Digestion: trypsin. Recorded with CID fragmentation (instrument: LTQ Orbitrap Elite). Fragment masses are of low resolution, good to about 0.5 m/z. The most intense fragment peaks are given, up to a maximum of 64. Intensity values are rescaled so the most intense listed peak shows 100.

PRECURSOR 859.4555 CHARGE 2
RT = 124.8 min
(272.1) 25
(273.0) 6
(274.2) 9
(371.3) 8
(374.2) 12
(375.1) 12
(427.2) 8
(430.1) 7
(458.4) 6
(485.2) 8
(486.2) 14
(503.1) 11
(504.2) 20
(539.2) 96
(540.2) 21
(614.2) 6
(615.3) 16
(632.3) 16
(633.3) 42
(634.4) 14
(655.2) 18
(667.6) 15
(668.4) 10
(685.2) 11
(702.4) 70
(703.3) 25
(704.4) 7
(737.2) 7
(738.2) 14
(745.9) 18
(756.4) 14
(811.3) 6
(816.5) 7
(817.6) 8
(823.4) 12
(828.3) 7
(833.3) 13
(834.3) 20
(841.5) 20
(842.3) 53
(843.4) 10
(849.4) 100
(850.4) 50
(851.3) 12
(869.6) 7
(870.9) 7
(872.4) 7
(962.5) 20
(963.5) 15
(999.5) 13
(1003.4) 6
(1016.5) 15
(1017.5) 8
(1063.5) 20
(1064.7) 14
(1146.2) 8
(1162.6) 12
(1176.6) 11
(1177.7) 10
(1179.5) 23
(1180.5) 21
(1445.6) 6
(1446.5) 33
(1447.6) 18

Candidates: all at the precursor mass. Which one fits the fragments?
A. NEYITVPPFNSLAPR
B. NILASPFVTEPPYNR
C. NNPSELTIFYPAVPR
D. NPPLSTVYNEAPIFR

C, that is, NNPSELTIFYPAVPR.

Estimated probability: 0.99
What each peak is: 272.1 is y2, 371.3 is y3, 539.2 is y5, 540.2 is y5 isotope, 655.2 is b6, 685.2 is y6-NH3, 702.4 is y6, 703.3 is y6 isotope, 738.2 is b7-H2O, 745.9 is y13++, 756.4 is b7, 849.4 is y7, 962.5 is y8, 963.5 is y8 isotope, 999.5 is b9-NH3, 1016.5 is b9, 1017.5 is b9 isotope, 1063.5 is y9, 1064.7 is y9 isotope, 1162.6 is b10-NH3, 1176.6 is y10, 1177.7 is y10 isotope, 1179.5 is b10, 1180.5 is b10 isotope, 1446.5 is b13, 1447.6 is b13 isotope